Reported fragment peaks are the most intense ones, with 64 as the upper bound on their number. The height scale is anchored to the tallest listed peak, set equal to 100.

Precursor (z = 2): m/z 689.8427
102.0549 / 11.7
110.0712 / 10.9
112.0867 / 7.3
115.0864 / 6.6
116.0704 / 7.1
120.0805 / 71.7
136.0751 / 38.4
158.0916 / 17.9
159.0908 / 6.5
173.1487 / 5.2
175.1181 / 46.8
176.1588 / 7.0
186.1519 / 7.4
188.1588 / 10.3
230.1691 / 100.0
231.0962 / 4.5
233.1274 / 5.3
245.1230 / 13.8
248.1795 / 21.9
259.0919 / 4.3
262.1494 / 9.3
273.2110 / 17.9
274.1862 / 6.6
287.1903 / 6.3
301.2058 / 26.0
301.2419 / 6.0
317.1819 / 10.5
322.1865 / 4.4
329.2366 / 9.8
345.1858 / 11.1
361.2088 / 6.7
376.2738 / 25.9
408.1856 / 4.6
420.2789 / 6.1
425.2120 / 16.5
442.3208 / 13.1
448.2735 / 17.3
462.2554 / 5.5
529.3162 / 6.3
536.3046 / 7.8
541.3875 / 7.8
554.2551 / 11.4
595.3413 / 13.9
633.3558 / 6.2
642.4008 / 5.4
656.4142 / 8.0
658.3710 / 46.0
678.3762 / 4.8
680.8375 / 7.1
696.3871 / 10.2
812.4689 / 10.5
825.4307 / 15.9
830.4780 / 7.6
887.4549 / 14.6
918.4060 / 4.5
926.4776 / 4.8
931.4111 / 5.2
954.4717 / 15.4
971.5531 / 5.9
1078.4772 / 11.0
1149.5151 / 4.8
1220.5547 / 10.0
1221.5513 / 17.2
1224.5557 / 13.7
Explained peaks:
175.1181: y1+
262.1494: y2+
425.2120: y3+
554.2551: y4+
931.4111: y7+
1078.4772: y8+
301.2058: b1+
448.2735: b2+
595.3413: b3+
696.3871: b4+
825.4307: b5+
954.4717: b6+
158.0916: y1-NH3+
245.1230: y2-NH3+
408.1856: y3-NH3+
678.3762: b4-H2O+
273.2110: a1+
420.2789: a2+
926.4776: a6+
680.8375: prec-H2O++
231.0962: internal-TE
259.0919: internal-EE
102.0549: immonium E
112.0867: immonium R-NH3
120.0805: immonium F
136.0751: immonium Y
230.1691: whole tag
Ranking:
* (+229.16)-AFFTEEYSR - 99%
Chemical formula: C61[13C]4H92N13[15N]O19 | Monoisotopic mass: 1377.6768 Da | Mass error: -4.3 ppm | Share of listed intensity explained: 58% | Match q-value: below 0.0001

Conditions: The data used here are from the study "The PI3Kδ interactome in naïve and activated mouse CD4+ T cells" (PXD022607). The sample was taken from Mus musculus. The sample: material: CD4+ T cell blasts; extract: streptavidin affinity purification; mixed: p110δ-AviTag vs control pull-down, unstimulated vs TCR-stimulated. The digesting enzyme was trypsin. Measured on Q Exactive Plus (HCD).